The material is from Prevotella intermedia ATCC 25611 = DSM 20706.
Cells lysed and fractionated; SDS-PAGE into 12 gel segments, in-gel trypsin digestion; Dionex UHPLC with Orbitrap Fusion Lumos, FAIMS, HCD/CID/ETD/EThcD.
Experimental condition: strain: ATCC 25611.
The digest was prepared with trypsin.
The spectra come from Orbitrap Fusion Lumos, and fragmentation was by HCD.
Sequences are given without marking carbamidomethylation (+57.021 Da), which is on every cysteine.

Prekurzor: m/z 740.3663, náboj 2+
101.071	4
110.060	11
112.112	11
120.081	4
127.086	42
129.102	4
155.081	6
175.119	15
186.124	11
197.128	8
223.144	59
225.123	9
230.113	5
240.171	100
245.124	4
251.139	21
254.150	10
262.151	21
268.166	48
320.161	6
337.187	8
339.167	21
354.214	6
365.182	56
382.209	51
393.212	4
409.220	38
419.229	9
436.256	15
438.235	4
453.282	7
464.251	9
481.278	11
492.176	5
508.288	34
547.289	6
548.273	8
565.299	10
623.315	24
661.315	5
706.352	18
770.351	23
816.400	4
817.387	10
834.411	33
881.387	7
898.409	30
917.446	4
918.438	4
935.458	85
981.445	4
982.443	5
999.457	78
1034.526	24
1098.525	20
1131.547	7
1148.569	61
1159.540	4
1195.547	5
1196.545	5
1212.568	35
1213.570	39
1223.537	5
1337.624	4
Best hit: (+26)-QLNVTQM(ox)DVFSR [85%]
Intensity explained: 80% | Bonds covered: 11 of 11 | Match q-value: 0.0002 | Source protein: ATP-dependent Clp protease proteolytic subunit (clpP, A0A2M8M9X5) | Residues: 39-50 | Organism: Prevotella intermedia | Measured neutral mass: 1478.718 Da | Residues the ladder does not order: none
Labelled peaks:
101.071: imm(Q)
120.081: imm(F)
127.086: a1
155.081: b1
175.119: y1
230.113: TQ internal
240.171: a2
245.124: y2-NH3
251.139: b2-NH3
262.151: y2
268.166: b2
354.214: a3
365.182: b3-NH3
382.209: b3
409.220: y3
453.282: a4
464.251: b4-NH3
481.278: b4
492.176: TQM(ox)D internal
508.288: y4
565.299: b5-NH3
623.315: y5
706.352: y6-CH4SO
770.351: y6
834.411: y7-CH4SO
881.387: y7-NH3
898.409: y7
935.458: y8-CH4SO
981.445: y8-H2O
982.443: y8-H2O isotope
999.457: y8
1034.526: y9-CH4SO
1098.525: y9
1148.569: y10-CH4SO
1195.547: y10-NH3
1196.545: y10-NH3 isotope
1212.568: y10
1213.570: y10 isotope